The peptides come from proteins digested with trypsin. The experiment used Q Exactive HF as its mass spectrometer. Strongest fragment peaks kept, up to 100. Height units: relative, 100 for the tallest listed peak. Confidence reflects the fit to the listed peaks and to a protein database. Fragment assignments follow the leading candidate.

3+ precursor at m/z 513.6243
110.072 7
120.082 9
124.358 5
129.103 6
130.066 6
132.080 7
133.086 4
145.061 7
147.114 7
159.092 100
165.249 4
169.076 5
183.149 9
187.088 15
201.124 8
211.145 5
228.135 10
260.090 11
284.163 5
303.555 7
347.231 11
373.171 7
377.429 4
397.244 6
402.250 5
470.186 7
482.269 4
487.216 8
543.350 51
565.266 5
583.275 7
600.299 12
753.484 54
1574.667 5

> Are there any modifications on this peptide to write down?
Negative.

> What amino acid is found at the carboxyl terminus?
That is lysine (K).

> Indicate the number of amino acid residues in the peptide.
14 amino acid residues.

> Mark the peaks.
129.103 y1-H2O | 145.061 b2 | 147.114 y1 | 159.092 imm W | 183.149 internal PL-CO | 201.124 internal SL | 211.145 internal PL | 228.135 internal LN | 260.090 b3 | 284.163 internal PVS | 347.231 y3 | 373.171 b4 | 397.244 internal LPVS | 470.186 b5-NH3 | 487.216 b5 | 543.350 y5 | 583.275 b6-NH3 | 600.299 b6 | 753.484 y7

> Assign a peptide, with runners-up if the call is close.
SGDLNLWPLPVSLK
Confidence in the match: almost certain, 99%
Other candidates: nothing close

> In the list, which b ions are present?
b2, b3, b4, b5 and b6.

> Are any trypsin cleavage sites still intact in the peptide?
None present.

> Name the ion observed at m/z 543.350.
The annotation at m/z 543.350 is y5, which stands for the last 5 residues (PVSLK), charge 1+.